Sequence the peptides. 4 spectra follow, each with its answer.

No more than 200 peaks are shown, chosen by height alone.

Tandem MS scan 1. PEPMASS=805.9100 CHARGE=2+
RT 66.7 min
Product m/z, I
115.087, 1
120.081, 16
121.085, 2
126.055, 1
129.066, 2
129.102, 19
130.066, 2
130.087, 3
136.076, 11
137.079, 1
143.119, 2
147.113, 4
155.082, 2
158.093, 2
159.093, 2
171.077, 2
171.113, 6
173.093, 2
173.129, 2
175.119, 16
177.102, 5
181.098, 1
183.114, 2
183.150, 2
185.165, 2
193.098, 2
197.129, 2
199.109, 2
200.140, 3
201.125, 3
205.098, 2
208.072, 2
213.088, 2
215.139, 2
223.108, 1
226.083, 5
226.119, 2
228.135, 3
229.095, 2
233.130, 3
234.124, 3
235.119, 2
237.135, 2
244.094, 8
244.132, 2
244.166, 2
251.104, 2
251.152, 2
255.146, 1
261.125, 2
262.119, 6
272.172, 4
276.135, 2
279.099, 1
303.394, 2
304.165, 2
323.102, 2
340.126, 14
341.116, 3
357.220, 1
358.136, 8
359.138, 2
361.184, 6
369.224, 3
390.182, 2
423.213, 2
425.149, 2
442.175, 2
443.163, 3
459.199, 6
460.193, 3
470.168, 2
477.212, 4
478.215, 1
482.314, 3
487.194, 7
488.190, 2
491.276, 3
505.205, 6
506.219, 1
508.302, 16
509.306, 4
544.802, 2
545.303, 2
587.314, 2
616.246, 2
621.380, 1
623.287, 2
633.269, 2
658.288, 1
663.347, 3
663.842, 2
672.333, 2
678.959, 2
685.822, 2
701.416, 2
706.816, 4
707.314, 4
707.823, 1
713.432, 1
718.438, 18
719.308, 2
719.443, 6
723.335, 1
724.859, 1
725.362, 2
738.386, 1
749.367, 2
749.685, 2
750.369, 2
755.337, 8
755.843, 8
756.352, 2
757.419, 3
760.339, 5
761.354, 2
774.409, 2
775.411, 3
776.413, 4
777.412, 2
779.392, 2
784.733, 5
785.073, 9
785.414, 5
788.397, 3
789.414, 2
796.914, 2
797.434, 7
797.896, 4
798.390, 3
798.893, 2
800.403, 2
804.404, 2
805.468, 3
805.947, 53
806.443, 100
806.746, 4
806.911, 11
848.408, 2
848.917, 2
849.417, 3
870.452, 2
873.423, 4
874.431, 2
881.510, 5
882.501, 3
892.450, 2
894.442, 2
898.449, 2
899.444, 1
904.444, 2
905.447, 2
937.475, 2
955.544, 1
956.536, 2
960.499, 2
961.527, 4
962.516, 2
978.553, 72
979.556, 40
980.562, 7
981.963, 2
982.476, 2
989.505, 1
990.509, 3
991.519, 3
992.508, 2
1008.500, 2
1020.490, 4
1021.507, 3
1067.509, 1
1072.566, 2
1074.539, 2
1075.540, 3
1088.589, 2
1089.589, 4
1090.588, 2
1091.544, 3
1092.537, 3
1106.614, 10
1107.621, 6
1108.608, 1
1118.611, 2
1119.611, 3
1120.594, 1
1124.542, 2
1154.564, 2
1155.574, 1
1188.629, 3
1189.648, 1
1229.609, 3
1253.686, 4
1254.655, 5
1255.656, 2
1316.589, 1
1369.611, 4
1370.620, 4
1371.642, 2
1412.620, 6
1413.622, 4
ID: ENNFQPYPLPHVR
P(correct): 0.99
Also possible: none found
Calculated mass: 1609.8001 Da; Residues whose order the peaks leave open: E1-N2, P10-V12
Peak labels:
Imm-F	120.081
Imm-F 13C	121.085
Imm-Y	136.076
Imm-Y 13C	137.079
y1-NH3	158.093
y1	175.119
b2-H2O	226.083
int. QP	226.119
int. NN	229.095
int. PY-CO	233.130
int. NF-CO	234.124
int. PH	235.119
int. HV	237.135
b2	244.094
int. PY	261.125
int. NF	262.119
int. FQ	276.135
b3-H2O	340.126
b3	358.136
b3 13C	359.138
a4	477.212
a4 13C	478.215
b4-H2O	487.194
y4-NH3	491.276
b4	505.205
y4	508.302
y4 13C	509.306
y9-NH3 2+	545.303
b5-NH3	616.246
y5	621.380
b5	633.269
y6-NH3	701.416
y6	718.438
y6 13C	719.443
precursor-H2O 2+	796.914
y7	881.510
y8-NH3	961.527
y8	978.553
y8 13C	979.556
y8 13C2	980.562
y9-NH3	1089.589
y9-NH3 13C	1090.588
y9	1106.614
y9 13C	1107.621
y10	1253.686

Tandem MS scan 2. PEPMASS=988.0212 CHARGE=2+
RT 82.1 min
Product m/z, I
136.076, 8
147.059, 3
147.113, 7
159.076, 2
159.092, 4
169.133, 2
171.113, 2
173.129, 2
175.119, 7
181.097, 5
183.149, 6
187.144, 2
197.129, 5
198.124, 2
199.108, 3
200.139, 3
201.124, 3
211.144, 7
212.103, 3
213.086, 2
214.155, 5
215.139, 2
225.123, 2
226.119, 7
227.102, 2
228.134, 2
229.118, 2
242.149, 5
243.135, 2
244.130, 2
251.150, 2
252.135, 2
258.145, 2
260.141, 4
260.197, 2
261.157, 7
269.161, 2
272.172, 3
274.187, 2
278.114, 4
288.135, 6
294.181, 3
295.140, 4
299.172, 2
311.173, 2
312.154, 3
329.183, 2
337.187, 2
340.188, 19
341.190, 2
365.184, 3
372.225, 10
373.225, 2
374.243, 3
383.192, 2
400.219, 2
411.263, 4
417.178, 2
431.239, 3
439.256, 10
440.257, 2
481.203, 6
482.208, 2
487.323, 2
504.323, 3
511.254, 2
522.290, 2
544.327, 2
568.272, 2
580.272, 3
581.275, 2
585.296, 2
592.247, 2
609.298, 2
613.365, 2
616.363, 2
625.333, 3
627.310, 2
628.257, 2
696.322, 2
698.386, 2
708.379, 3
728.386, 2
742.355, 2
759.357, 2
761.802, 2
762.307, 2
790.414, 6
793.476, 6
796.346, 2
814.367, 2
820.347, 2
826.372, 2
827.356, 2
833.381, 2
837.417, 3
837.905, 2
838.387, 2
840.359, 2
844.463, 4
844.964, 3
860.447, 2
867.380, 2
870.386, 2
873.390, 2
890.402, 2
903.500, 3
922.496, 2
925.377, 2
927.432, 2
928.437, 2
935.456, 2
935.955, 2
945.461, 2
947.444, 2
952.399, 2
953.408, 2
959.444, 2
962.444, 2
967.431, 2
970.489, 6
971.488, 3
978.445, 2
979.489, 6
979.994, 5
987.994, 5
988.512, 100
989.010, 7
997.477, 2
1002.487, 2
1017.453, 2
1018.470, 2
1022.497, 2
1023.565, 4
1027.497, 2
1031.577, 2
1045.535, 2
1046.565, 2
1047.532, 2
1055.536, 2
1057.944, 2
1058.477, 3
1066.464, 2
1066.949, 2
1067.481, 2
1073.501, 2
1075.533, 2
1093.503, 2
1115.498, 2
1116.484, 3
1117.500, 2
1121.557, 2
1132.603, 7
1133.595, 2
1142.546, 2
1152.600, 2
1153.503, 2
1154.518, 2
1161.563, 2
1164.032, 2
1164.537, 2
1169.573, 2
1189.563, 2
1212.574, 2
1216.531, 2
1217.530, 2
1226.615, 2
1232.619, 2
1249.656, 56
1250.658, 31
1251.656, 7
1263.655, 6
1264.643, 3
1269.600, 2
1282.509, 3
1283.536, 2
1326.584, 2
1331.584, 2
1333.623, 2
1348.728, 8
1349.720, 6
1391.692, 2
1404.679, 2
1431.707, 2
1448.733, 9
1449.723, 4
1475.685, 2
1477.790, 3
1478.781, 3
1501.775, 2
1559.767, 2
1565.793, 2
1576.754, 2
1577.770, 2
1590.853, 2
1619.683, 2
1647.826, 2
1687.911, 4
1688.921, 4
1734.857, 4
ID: TWPLEVPETEPTLGHLR
P(correct): 0.99
Also possible: none found
Calculated mass: 1974.0211 Da; Residues whose order the peaks leave open: T1-W2, P11-L16
Peak labels:
Imm-W	159.092
y1	175.119
a2	260.141
b2	288.135
int. PLE	340.188
int. PLE 13C	341.190
int. PLEV	439.256
int. PLEV 13C	440.257
b5-H2O	609.298
y11 2+	625.333
b5	627.310
b6-H2O	708.379
y7	793.476
y15 2+	844.463
y15 2+ 13C	844.964
y8	922.496
precursor-NH3 2+	979.489
precursor-NH3 2+ 13C	979.994
y9	1023.565
y10	1152.600
y11-NH3	1232.619
y11	1249.656
y11 13C	1250.658
y11 13C2	1251.656
y12	1348.728
y12 13C	1349.720
y13	1477.790
y13 13C	1478.781
y14	1590.853
y15	1687.911
y15 13C	1688.921

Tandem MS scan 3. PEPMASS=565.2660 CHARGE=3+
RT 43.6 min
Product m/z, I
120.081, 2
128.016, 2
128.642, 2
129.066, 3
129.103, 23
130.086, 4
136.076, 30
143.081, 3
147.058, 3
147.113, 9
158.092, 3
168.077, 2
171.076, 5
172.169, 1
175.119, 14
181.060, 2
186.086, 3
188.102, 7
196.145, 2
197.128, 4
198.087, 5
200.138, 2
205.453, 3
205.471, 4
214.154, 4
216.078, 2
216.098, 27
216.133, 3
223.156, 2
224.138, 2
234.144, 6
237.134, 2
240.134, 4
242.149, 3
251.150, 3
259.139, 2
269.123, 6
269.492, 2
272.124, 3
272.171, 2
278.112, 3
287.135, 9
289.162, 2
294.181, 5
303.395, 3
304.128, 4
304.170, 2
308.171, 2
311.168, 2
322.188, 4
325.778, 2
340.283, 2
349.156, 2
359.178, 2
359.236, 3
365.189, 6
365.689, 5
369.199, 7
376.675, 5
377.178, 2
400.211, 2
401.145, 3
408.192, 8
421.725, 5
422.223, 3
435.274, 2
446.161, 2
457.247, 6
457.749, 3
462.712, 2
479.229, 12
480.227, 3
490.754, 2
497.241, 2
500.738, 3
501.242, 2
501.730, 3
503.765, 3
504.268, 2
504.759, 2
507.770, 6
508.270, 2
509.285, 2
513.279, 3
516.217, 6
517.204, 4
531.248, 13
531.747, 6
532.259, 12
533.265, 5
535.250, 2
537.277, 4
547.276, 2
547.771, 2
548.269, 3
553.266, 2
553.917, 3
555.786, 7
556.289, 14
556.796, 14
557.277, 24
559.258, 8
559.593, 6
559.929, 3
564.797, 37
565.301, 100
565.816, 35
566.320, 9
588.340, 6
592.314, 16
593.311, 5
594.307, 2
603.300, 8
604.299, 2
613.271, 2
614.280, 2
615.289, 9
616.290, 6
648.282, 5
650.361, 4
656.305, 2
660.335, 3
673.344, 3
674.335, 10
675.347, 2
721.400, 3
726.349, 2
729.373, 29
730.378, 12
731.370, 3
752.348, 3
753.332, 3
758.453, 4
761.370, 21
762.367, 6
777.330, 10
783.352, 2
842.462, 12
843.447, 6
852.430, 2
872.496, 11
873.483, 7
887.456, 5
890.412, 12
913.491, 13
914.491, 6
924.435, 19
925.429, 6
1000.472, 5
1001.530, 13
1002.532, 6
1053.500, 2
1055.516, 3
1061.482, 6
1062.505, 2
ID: QGYNAVHYSAAYGHR
P(correct): 0.99
Also possible: none found
Calculated mass: 1692.7757 Da; Residues whose order the peaks leave open: N4-V6, G13-H14
Peak labels:
Imm-Y	136.076
a2	158.092
b2-H2O	168.077
y1	175.119
b2	186.086
int. AVH	308.171
b3	349.156
y3	369.199
b7-H2O 2+	376.675
b7-H2O 2+ 13C	377.178
b4-NH3	446.161
y8 2+	462.712
b9-H2O 2+	501.730
b5-H2O	516.217
b5-NH3	517.204
y9 2+	531.248
y9 2+ 13C	531.747
y4	532.259
y4 13C	533.265
precursor-H2O 3+	559.258
precursor-H2O 3+ 13C	559.593
precursor-H2O 3+ 13C2	559.929
y5	603.300
y5 13C	604.299
b6-H2O	615.289
b6-H2O 13C	616.290
y6	674.335
b7-H2O	752.348
b7-NH3	753.332
y7	761.370
y7 13C	762.367
y14 2+	783.352
y8	924.435
y9	1061.482

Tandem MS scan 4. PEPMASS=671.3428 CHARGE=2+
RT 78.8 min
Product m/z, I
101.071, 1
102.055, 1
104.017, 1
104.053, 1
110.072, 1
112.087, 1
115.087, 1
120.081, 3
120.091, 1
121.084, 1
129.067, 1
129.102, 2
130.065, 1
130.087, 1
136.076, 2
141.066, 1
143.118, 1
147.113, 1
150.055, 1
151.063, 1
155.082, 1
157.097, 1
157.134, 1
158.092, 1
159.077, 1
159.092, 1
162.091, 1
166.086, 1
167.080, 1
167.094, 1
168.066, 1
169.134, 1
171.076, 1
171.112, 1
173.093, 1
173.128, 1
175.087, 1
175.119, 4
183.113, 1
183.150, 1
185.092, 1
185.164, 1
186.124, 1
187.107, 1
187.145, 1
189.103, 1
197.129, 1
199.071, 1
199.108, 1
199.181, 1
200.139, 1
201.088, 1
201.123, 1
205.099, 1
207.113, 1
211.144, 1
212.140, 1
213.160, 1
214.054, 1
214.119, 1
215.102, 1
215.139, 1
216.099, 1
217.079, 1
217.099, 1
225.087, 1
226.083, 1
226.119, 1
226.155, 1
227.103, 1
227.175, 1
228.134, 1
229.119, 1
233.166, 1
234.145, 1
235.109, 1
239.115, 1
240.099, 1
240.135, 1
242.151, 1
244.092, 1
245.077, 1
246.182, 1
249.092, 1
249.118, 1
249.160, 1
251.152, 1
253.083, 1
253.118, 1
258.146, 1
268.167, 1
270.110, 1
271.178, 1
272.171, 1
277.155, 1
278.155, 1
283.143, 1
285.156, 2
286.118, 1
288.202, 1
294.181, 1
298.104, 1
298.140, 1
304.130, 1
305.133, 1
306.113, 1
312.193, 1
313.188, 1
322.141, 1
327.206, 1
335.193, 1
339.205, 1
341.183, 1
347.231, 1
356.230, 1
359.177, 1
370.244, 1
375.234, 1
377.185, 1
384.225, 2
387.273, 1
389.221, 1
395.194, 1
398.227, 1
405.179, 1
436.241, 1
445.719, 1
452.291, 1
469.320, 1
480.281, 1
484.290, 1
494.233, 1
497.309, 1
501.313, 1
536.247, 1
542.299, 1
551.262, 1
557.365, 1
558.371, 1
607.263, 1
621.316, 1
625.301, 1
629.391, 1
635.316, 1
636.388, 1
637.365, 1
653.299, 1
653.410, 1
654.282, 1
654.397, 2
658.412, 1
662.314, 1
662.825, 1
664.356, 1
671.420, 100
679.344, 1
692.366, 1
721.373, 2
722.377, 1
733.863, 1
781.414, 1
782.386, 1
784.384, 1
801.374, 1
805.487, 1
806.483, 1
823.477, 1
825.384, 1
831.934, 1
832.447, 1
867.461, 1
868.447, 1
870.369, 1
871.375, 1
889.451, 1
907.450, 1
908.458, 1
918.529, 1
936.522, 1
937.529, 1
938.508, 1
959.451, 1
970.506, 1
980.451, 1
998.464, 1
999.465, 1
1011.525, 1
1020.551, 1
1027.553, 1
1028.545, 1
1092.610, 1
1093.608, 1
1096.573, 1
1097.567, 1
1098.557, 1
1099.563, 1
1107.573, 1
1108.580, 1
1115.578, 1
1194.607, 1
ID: FSSLWGLDTTSK
P(correct): 0.99
Also possible: none found
Calculated mass: 1340.6612 Da; Residues whose order the peaks leave open: none
Peak labels:
Imm-F	120.081
Imm-F 13C	121.084
y1-H2O	129.102
y1-NH3	130.087
y1	147.113
Imm-W	159.092
a2	207.113
b2-H2O	217.099
y2	234.145
b2	235.109
b3-H2O	304.130
b3-H2O 13C	305.133
b3	322.141
y3	335.193
y4	436.241
y8-NH3 2+	445.719
y5	551.262
precursor-NH3 2+	662.825
y6	664.356
y7	721.373
y7 13C	722.377
y8-H2O	889.451
y8	907.450
y8 13C	908.458
y9	1020.551
y10	1107.573
y10 13C	1108.580
y11	1194.607

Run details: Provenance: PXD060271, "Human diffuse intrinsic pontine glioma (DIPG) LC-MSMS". Sample from Homo sapiens. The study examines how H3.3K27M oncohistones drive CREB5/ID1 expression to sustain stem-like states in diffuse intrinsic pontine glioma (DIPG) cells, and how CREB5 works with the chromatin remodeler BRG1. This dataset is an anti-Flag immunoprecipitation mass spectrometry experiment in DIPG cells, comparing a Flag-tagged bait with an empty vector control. Sample conditions: material: cells; extract: anti-Flag immunoprecipitation. Cleavage enzyme: trypsin. Acquired on Q Exactive HF with HCD.